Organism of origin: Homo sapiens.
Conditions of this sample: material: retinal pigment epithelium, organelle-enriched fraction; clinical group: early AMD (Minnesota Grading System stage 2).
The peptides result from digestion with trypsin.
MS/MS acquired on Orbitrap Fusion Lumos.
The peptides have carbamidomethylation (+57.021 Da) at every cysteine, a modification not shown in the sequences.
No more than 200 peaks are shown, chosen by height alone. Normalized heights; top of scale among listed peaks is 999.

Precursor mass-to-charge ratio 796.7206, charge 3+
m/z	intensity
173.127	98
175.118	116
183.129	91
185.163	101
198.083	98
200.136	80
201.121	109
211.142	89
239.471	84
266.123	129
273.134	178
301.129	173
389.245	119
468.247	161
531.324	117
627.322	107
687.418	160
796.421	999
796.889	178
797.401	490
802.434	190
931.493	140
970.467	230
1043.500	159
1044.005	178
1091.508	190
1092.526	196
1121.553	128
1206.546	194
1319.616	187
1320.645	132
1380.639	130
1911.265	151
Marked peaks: y3 389.245, y5 531.324, y7 687.418, y8 802.434, y9 931.493, y10 1091.508, y11 1206.546, y12 1319.616, b2 211.142, b9 970.467, internal SL-CO 173.127, internal SL 201.121
Proposed peptide: IPSLNVDCAVLDCEDGVAANKK 90%
Mods: only the fixed ones; Molecular formula: C99H166N28O36S2; Monoisotopic mass: 2387.1461 Da; Error: -2.6 ppm; Share of listed intensity explained: 31%; Bonds covered: 10 of 21; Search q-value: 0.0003; Protein match: Citramalyl-CoA lyase, mitochondrial (CLYBL, Q8N0X4); Residues: 62-83; Measured neutral mass: 2387.140 Da; Stretches of unproven order: I1-P2, S3-A9, G16-V17, N20-K22